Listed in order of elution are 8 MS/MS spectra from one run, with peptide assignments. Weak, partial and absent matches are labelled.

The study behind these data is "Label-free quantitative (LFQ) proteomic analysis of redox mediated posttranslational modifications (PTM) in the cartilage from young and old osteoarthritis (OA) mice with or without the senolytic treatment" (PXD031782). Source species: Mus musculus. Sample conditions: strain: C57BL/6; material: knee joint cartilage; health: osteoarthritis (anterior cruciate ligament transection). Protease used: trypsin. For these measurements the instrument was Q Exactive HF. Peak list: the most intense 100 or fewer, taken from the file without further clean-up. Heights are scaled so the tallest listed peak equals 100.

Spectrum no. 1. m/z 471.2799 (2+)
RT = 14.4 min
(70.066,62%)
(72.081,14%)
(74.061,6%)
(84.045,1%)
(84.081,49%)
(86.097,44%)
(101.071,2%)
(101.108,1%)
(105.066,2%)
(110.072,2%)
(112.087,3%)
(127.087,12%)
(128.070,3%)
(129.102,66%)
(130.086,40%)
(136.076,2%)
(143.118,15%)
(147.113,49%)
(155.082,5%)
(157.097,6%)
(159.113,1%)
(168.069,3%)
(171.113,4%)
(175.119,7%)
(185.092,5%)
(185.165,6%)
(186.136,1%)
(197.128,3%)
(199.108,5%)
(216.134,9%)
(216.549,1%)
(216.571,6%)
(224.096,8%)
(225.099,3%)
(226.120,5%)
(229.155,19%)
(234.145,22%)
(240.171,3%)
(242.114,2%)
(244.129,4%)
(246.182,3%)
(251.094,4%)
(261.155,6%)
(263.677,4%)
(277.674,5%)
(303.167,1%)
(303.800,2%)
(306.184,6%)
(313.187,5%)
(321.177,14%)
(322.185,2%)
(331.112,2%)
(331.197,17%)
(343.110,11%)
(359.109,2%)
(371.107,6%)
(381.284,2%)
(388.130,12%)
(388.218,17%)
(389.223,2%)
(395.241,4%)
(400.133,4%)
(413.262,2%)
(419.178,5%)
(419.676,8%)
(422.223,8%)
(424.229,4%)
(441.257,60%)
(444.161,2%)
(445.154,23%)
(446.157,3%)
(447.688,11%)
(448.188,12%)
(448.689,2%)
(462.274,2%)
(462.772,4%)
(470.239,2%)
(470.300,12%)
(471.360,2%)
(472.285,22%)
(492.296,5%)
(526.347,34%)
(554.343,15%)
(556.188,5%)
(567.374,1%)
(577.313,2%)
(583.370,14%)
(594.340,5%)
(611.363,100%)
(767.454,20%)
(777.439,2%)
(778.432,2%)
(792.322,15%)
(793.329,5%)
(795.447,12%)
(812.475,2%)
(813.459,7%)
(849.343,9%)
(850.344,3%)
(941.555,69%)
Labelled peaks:
| m/z | ion |
|---|---|
| 70.066 | imm(P) |
| 84.081 | imm(K-NH3) |
| 86.097 | imm(L/I) |
| 101.108 | imm(K) |
| 112.087 | imm(R-NH3) |
| 127.087 | internal-GP-CO |
| 129.102 | y1-H2O |
| 130.086 | y1-NH3 |
| 143.118 | internal-IG-CO |
| 147.113 | y1 |
| 155.082 | internal-GP |
| 157.097 | internal-PS-CO |
| 171.113 | internal-IG |
| 185.092 | internal-PS |
| 186.136 | a1 |
| 216.134 | y2-H2O |
| 234.145 | y2 |
| 242.114 | internal-GPS |
| 277.674 | b4++ |
| 306.184 | b5++ |
| 313.187 | y3-H2O |
| 331.197 | y3 |
| 388.218 | y4 |
| 389.223 | y4 isotope |
| 413.262 | a3 |
| 424.229 | b3-NH3 |
| 441.257 | b3 |
| 462.274 | precursor-H2O++ |
| 526.347 | a4 |
| 554.343 | b4 |
| 583.370 | a5 |
| 594.340 | b5-NH3 |
| 611.363 | b5 |
| 767.454 | a7 |
| 777.439 | b7-H2O |
| 795.447 | b7 |
| 941.555 | precursor |
Leading candidate: [Carbamidomethyl]-RLNIGPSK, 65%; anything else, 35%
Measured neutral mass: 940.545 Da

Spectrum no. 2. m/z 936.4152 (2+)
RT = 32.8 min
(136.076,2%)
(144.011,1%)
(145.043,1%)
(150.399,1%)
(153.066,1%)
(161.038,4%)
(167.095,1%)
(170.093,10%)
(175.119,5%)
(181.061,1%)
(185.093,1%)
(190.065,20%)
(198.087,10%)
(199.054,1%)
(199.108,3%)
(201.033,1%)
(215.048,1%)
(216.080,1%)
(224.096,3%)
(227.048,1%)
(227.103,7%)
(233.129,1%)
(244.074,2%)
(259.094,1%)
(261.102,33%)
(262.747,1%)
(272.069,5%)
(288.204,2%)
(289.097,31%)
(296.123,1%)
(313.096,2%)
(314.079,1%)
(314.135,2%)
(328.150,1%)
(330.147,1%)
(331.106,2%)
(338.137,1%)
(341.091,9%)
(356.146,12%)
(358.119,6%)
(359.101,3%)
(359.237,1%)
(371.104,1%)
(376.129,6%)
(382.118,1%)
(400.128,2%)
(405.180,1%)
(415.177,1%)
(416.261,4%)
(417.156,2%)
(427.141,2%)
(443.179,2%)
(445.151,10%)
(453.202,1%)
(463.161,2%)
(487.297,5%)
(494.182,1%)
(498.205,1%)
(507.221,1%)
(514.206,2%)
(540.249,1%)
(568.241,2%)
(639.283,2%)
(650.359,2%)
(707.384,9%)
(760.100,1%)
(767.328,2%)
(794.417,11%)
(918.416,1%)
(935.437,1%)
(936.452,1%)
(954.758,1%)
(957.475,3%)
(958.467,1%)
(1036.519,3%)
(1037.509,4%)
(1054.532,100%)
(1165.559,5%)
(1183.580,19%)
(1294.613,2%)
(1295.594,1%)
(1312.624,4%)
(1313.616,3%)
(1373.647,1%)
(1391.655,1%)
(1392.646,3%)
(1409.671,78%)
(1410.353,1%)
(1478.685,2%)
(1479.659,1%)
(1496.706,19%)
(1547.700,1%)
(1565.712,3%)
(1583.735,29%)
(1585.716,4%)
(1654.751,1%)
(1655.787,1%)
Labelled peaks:
| m/z | ion |
|---|---|
| 136.076 | imm(Y) |
| 175.119 | y1 |
| 185.093 | internal-SP |
| 190.065 | a1 |
| 199.108 | internal-PE-CO |
| 227.103 | internal-PE |
| 259.094 | internal-EE |
| 261.102 | a2 |
| 288.204 | y2 |
| 289.097 | b2 |
| 296.123 | internal-SPE-H2O |
| 314.135 | internal-SPE |
| 338.137 | internal-PEE-H2O |
| 356.146 | internal-PEE |
| 358.119 | b3-H2O |
| 359.237 | y3 |
| 376.129 | b3 |
| 405.180 | internal-PYSG |
| 416.261 | y4 |
| 443.179 | internal-SPEE |
| 445.151 | b4-H2O |
| 453.202 | internal-PEEP |
| 463.161 | b4 |
| 487.297 | y5 |
| 568.241 | internal-PYSGY |
| 650.359 | y6 |
| 707.384 | y7 |
| 794.417 | y8 |
| 957.475 | y9 |
| 1036.519 | y10-H2O |
| 1037.509 | y10-NH3 |
| 1054.532 | y10 |
| 1165.559 | y11-H2O |
| 1183.580 | y11 |
| 1294.613 | y12-H2O |
| 1295.594 | y12-NH3 |
| 1312.624 | y12 |
| 1313.616 | y12 isotope |
| 1391.655 | y13-H2O |
| 1392.646 | y13-NH3 |
| 1409.671 | y13 |
| 1478.685 | y14-H2O |
| 1479.659 | y14-NH3 |
| 1496.706 | y14 |
| 1565.712 | y15-H2O |
| 1583.735 | y15 |
| 1654.751 | y16 |
Leading candidate: [Carbamidomethyl]-C[Carbamidomethyl]ASSPEEPYSGYAGALR, 65%; anything else, 35%
Measured neutral mass: 1870.816 Da

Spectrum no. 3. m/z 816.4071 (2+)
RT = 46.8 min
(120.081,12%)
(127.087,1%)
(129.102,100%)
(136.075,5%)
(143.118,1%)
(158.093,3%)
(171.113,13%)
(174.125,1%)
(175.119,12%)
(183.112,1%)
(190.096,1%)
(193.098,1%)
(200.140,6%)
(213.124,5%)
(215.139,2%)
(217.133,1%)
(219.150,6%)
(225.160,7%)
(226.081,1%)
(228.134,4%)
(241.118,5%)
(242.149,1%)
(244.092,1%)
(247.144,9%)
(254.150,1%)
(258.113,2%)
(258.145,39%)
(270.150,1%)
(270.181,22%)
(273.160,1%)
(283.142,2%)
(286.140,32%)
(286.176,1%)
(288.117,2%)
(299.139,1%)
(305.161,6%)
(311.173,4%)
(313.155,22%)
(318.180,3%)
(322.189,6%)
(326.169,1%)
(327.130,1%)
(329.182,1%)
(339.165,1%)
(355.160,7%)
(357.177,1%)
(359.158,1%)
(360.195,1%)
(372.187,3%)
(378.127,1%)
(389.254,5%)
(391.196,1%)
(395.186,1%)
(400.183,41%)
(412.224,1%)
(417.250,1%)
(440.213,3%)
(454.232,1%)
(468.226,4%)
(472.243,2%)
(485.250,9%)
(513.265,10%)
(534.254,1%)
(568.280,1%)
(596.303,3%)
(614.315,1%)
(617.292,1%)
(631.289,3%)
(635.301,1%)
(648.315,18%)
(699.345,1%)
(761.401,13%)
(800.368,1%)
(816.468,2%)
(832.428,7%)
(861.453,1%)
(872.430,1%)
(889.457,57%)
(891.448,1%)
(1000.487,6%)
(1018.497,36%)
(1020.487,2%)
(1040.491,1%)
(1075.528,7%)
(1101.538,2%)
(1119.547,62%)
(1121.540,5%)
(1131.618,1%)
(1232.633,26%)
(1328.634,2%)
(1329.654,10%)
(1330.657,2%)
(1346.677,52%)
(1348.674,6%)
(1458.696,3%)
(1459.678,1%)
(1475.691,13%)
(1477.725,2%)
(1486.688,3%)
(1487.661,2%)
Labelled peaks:
| m/z | ion |
|---|---|
| 120.081 | imm(F) |
| 129.102 | a1 |
| 136.075 | imm(Y) |
| 158.093 | y1-NH3 |
| 175.119 | y1 |
| 200.140 | internal-NL-CO |
| 215.139 | internal-LT |
| 226.081 | internal-EN-H2O |
| 228.134 | internal-NL |
| 242.149 | internal-GAI |
| 244.092 | internal-EN |
| 258.145 | a2 |
| 286.140 | b2 |
| 288.117 | internal-TEG |
| 305.161 | y2-NH3 |
| 311.173 | internal-NLT-H2O |
| 322.189 | y2 |
| 329.182 | internal-NLT |
| 339.165 | internal-ENL-H2O |
| 357.177 | internal-ENL |
| 359.158 | internal-TEGA |
| 372.187 | a3 |
| 400.183 | b3 |
| 468.226 | y3-NH3 |
| 485.250 | y3 |
| 513.265 | b4 |
| 596.303 | b5-H2O |
| 614.315 | b5 |
| 631.289 | y4-NH3 |
| 648.315 | y4 |
| 761.401 | y5 |
| 800.368 | b7 |
| 832.428 | y6 |
| 872.430 | y7-NH3 |
| 889.457 | y7 |
| 1000.487 | y8-H2O |
| 1018.497 | y8 |
| 1101.538 | y9-H2O |
| 1119.547 | y9 |
| 1232.633 | y10 |
| 1329.654 | y11-NH3 |
| 1330.657 | y11-NH3 isotope |
| 1346.677 | y11 |
| 1458.696 | y12-NH3 |
Leading candidate: [Carbamidomethyl]-VENLTEGAIYYFR, 70%; anything else, 30%
Measured neutral mass: 1630.800 Da

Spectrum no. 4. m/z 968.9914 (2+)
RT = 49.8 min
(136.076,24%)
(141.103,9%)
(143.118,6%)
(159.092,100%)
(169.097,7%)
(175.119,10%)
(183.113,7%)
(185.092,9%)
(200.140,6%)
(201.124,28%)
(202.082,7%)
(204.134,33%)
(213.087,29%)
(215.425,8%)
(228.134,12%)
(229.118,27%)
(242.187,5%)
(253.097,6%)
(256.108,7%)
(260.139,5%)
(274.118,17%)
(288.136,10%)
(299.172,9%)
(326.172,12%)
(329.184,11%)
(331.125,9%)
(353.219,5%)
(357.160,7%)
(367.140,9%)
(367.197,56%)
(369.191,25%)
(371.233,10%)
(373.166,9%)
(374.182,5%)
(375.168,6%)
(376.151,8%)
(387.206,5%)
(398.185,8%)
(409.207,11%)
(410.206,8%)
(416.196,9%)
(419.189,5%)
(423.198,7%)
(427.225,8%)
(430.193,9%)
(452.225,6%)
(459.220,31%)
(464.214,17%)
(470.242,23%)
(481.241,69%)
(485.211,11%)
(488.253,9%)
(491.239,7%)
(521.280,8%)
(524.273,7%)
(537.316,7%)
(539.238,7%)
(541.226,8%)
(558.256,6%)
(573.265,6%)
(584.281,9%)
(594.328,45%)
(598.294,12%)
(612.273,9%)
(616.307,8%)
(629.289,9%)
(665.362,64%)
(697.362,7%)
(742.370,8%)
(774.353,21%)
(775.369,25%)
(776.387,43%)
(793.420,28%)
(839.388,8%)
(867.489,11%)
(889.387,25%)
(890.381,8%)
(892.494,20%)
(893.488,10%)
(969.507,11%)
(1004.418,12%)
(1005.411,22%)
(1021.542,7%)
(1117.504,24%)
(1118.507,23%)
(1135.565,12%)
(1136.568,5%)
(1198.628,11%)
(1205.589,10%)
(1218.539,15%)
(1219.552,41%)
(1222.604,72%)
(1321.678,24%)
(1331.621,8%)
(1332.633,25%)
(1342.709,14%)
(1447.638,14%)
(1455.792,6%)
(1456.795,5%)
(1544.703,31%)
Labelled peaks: none
Leading candidate: none found
Measured neutral mass: 1935.968 Da

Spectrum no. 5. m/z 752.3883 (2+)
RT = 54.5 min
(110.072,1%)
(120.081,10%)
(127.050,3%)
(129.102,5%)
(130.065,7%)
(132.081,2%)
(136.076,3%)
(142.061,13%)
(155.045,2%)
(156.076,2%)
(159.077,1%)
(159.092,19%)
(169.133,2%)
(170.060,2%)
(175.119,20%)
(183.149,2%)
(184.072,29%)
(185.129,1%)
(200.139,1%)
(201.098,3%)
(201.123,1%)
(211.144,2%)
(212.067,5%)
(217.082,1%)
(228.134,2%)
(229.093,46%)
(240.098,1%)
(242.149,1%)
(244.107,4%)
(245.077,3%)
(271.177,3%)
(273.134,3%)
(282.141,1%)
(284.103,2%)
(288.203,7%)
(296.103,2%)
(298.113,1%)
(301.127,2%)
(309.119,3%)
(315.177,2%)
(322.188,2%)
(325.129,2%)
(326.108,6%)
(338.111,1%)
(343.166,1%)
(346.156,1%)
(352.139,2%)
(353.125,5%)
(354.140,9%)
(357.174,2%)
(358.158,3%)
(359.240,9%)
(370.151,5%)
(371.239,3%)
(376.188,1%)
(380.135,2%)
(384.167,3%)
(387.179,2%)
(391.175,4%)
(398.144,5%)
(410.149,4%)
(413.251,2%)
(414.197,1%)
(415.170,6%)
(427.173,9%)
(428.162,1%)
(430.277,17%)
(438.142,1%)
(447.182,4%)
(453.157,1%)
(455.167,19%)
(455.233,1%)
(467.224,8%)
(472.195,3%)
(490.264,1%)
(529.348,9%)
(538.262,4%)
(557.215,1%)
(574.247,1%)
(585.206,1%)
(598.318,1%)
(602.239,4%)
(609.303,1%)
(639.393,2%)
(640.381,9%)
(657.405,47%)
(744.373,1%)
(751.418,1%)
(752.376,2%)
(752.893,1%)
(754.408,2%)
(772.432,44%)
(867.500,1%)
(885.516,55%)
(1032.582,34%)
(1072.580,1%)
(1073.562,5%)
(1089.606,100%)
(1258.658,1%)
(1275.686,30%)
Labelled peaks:
| m/z | ion |
|---|---|
| 120.081 | imm(F) |
| 159.092 | imm(W) |
| 175.119 | y1 |
| 185.129 | internal-AL |
| 200.139 | internal-QV-CO |
| 201.098 | a2 |
| 212.067 | b2-NH3 |
| 228.134 | internal-QV |
| 229.093 | b2 |
| 242.149 | internal-VAA |
| 244.107 | internal-WG |
| 271.177 | y2-NH3 |
| 273.134 | internal-NW-CO |
| 288.203 | y2 |
| 301.127 | internal-NW |
| 359.240 | y3 |
| 376.188 | internal-FLD |
| 387.179 | a3 |
| 391.175 | internal-WGF |
| 398.144 | b3-NH3 |
| 413.251 | y4-NH3 |
| 414.197 | internal-DQVA |
| 415.170 | b3 |
| 430.277 | y4 |
| 455.167 | b4-NH3 |
| 472.195 | b4 |
| 529.348 | y5 |
| 602.239 | b5-NH3 |
| 640.381 | y6-NH3 |
| 657.405 | y6 |
| 772.432 | y7 |
| 867.500 | y8-H2O |
| 885.516 | y8 |
| 1032.582 | y9 |
| 1072.580 | y10-NH3 |
| 1089.606 | y10 |
| 1258.658 | y11-NH3 |
| 1275.686 | y11 |
Leading candidate: [Carbamidomethyl]-GNWGFLDQVAALR, 50%; anything else, 50%
Measured neutral mass: 1502.762 Da

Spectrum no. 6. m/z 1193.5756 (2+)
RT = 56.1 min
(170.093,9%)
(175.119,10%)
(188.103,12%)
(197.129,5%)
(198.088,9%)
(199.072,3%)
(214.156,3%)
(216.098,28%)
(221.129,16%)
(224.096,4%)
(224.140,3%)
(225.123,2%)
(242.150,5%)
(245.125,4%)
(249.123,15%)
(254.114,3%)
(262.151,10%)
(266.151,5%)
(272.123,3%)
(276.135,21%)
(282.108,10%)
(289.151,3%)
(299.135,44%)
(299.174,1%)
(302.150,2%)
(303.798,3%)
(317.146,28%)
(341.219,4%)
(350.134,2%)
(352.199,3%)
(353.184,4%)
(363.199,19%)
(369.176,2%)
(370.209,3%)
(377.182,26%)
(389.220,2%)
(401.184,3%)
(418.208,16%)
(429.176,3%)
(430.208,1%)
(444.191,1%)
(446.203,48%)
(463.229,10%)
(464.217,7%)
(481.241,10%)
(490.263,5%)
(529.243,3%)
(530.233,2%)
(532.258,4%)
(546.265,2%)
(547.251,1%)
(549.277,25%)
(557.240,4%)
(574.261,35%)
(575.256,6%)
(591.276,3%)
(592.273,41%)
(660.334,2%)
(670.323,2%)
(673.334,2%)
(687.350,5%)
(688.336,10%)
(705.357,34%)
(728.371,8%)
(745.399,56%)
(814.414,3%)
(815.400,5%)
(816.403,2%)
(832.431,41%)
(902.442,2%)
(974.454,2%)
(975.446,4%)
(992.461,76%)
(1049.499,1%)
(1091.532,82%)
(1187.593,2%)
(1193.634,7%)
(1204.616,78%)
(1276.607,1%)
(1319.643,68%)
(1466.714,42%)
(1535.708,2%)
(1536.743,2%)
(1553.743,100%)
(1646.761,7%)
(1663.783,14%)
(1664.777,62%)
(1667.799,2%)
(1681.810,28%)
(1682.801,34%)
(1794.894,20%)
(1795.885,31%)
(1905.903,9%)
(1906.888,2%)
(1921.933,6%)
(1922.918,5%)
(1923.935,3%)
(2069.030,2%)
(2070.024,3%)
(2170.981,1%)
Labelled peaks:
| m/z | ion |
|---|---|
| 175.119 | y1 |
| 188.103 | a2 |
| 197.129 | internal-PV |
| 198.088 | b2-H2O |
| 214.156 | internal-QI-CO |
| 216.098 | b2 |
| 221.129 | internal-TF-CO |
| 242.150 | internal-QI |
| 245.125 | y2-NH3 |
| 249.123 | internal-TF |
| 262.151 | y2 |
| 276.135 | internal-FQ |
| 289.151 | a3 |
| 299.135 | b3-H2O |
| 317.146 | b3 |
| 350.134 | internal-SFD |
| 363.199 | y3 |
| 370.209 | internal-QIQ |
| 377.182 | internal-TFQ |
| 389.220 | internal-FQI |
| 444.191 | internal-VC[Carbamidomethyl]SP |
| 446.203 | b4-H2O |
| 464.217 | b4 |
| 490.263 | internal-TFQI |
| 549.277 | y4 |
| 574.261 | b5-H2O |
| 592.273 | b5 |
| 687.350 | b6-H2O |
| 688.336 | b6-NH3 |
| 705.357 | b6 |
| 728.371 | y6-NH3 |
| 745.399 | y6 |
| 814.414 | y7-H2O |
| 815.400 | b7-H2O |
| 816.403 | b7-H2O isotope |
| 832.431 | y7 |
| 902.442 | b8-H2O |
| 974.454 | y8-H2O |
| 992.461 | y8 |
| 1049.499 | b9-H2O |
| 1091.532 | y9 |
| 1187.593 | y10-NH3 |
| 1204.616 | y10 |
| 1319.643 | y11 |
| 1466.714 | y12 |
| 1553.743 | y13 |
| 1663.783 | y14-H2O |
| 1664.777 | y14-NH3 |
| 1681.810 | y14 |
| 1682.801 | y14 isotope |
| 1794.894 | y15 |
| 1795.885 | y15 isotope |
| 1905.903 | y16-NH3 |
| 2070.024 | y17 |
Leading candidate: [Carbamidomethyl]-SATFQIQSFDIVC[Carbamidomethyl]SPVWTSR, 70%; anything else, 30%
Measured neutral mass: 2385.137 Da

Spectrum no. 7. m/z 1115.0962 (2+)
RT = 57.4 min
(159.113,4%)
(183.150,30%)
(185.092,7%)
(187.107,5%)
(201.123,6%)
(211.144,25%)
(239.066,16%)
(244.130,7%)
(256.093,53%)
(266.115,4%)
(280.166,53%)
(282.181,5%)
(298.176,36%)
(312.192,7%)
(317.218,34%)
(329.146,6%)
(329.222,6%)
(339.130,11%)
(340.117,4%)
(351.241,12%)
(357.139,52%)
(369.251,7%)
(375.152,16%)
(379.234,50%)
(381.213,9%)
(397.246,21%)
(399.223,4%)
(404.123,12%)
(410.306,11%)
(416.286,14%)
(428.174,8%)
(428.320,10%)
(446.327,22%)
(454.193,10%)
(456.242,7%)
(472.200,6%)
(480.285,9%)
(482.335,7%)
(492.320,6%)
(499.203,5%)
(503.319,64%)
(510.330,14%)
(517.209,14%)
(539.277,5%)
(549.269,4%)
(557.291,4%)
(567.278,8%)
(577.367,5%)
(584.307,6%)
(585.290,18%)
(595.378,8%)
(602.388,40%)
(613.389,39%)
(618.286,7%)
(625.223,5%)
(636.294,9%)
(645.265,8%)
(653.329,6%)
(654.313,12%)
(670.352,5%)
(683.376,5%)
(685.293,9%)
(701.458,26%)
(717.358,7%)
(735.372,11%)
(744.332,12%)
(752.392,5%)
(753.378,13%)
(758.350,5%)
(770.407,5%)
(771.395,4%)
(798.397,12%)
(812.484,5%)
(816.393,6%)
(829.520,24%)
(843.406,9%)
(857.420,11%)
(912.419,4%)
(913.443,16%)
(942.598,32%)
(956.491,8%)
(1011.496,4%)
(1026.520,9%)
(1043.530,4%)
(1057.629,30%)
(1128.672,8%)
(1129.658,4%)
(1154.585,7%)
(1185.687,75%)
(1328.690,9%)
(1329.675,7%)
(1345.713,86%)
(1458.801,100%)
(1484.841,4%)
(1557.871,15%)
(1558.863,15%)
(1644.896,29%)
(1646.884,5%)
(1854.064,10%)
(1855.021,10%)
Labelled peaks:
| m/z | ion |
|---|---|
| 159.113 | internal-SV-CO |
| 183.150 | internal-PL-CO |
| 187.107 | internal-SV |
| 201.123 | internal-LS |
| 211.144 | internal-PL |
| 244.130 | internal-SVG |
| 256.093 | b2-H2O |
| 280.166 | internal-PLS-H2O |
| 298.176 | internal-PLS |
| 312.192 | internal-TPL |
| 317.218 | y3 |
| 357.139 | b3-H2O |
| 375.152 | b3 |
| 397.246 | internal-PLSV |
| 399.223 | internal-TPLS |
| 404.123 | internal-C[Carbamidomethyl]GAD |
| 416.286 | y4 |
| 454.193 | b4-H2O |
| 472.200 | b4 |
| 503.319 | y5 |
| 510.330 | internal-PLSVL |
| 557.291 | a5 |
| 567.278 | b5-H2O |
| 585.290 | b5 |
| 602.388 | y6 |
| 654.313 | b6-H2O |
| 701.458 | y7 |
| 753.378 | b7-H2O |
| 771.395 | b7 |
| 812.484 | y8-NH3 |
| 829.520 | y8 |
| 942.598 | y9 |
| 1057.629 | y10 |
| 1128.672 | y11 |
| 1185.687 | y12 |
| 1328.690 | y13-NH3 |
| 1345.713 | y13 |
| 1458.801 | y14 |
| 1557.871 | y15 |
| 1558.863 | y15 isotope |
| 1644.896 | y16 |
| 1855.021 | y18 |
Leading candidate: [Carbamidomethyl]-DTTPLSVLC[Carbamidomethyl]GADIQVVSVGIK, 65%; D[Carbamidomethyl]TTPLSVLC[Carbamidomethyl]GADIQVVSVGIK, 5%; anything else, 30%
Measured neutral mass: 2228.178 Da

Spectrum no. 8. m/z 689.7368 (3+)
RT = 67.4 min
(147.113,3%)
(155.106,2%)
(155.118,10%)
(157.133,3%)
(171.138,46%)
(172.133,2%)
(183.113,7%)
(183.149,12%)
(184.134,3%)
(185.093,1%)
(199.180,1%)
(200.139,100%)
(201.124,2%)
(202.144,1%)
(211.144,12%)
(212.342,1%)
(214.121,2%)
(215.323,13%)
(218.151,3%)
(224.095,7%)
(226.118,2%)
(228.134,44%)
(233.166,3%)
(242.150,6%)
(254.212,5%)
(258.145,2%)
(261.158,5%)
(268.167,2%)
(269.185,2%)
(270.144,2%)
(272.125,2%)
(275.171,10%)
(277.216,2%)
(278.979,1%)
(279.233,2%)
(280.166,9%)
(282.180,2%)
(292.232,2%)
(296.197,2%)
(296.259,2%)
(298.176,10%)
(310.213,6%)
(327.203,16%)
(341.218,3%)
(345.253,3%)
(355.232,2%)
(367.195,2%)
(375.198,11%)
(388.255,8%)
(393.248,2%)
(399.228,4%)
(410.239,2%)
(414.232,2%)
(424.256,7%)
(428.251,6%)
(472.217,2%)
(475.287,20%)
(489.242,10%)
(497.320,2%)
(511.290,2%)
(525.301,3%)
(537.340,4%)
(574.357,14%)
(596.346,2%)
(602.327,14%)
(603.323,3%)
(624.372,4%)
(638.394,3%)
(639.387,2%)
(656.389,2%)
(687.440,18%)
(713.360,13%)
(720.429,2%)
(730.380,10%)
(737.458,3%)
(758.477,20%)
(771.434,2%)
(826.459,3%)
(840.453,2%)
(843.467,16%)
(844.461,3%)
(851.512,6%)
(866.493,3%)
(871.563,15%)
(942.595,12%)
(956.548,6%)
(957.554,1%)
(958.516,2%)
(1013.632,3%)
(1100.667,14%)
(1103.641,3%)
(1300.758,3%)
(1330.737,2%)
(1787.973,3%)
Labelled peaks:
| m/z | ion |
|---|---|
| 147.113 | y1 |
| 200.139 | a2 |
| 228.134 | b2 |
| 261.158 | y2 |
| 280.166 | internal-LSP-H2O |
| 298.176 | internal-LSP |
| 310.213 | internal-PLV |
| 327.203 | internal-LVN |
| 341.218 | b3 |
| 355.232 | internal-ILQ |
| 375.198 | y3 |
| 410.239 | b4-H2O |
| 424.256 | internal-PLVN |
| 428.251 | b4 |
| 472.217 | y4-NH3 |
| 489.242 | y4 |
| 525.301 | b5 |
| 537.340 | internal-PLVNL |
| 602.327 | y5 |
| 638.394 | b6 |
| 713.360 | y6-NH3 |
| 730.380 | y6 |
| 737.458 | b7 |
| 843.467 | y7 |
| 851.512 | b8 |
| 956.548 | y8 |
| 957.554 | y8 isotope |
| 1103.641 | y9 |
| 1330.737 | y11 |
Leading candidate: [Carbamidomethyl]-GLLSPLVNLFILQLNNNK, 75%; anything else, 25%
Measured neutral mass: 2066.189 Da